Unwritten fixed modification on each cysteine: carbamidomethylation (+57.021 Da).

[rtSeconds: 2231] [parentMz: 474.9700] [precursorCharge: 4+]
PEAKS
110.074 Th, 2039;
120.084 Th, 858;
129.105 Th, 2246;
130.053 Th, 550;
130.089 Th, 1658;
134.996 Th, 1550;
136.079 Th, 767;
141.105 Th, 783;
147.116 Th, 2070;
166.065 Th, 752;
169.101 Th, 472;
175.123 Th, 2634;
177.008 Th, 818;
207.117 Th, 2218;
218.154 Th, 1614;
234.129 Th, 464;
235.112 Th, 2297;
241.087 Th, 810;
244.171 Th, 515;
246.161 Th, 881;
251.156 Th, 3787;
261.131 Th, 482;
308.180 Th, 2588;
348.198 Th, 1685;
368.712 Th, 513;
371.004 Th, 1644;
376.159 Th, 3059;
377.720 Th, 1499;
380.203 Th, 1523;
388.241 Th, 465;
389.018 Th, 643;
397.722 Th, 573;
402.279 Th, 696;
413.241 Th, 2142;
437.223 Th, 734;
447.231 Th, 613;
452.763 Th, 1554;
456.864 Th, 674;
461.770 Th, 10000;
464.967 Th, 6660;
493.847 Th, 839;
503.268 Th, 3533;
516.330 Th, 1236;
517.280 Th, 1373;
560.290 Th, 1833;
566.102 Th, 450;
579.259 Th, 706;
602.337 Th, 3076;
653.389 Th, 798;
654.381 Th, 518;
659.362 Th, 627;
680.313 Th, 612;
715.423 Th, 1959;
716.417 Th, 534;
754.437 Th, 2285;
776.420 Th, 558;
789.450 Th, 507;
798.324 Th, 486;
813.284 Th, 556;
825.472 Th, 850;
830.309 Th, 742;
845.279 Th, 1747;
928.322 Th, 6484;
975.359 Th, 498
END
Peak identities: 461.770 = y9²⁺, 308.180 = y9³⁺, 754.437 = y7, 129.105 = y1-H2O, 413.241 = y8²⁺, 147.116 = y1, 110.074 = imm H, 130.089 = y1-NH3, 218.154 = y2, 452.763 = y9-H2O²⁺, 377.720 = y7²⁺, 517.280 = y10-H2O²⁺, 825.472 = y8, 653.389 = y6, 402.279 = y4, 368.712 = y7-H2O²⁺
Proposed peptide: Q[+0.9840]IQEGCEEPATHNALAK
Confidence: possible
Alternative assignments: QIQ[+0.9840]EGCEEPATHNALAK - unlikely; QIQEGCEEPATHNALAK via the M+1 peak - unlikely
Protein match: Clathrin heavy chain 2 (CLTCL1, P53675)
Protein positions: 865-881
Protein's organism: Homo sapiens
Observed mass: 1895.851 Da

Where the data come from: The material is from Homo sapiens. Ion dissociation was performed by HCD.